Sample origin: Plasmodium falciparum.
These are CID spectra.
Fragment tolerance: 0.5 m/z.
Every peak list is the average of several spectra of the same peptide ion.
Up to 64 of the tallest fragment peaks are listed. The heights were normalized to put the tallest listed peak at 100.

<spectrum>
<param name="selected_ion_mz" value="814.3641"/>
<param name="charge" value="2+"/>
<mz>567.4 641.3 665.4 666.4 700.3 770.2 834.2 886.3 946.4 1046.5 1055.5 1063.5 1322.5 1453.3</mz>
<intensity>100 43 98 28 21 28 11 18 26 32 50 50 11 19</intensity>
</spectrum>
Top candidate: DM[Oxidation]YFNYLVNYNR
Confidence: 90%
Other candidates: none
Mods: oxidation on M2
Fragment ions:
y5: 665.4
y8: 1055.5
b11: 1453.3
b7-NH3: 946.4
b10-NH3: 1322.5
y5 iso1: 666.4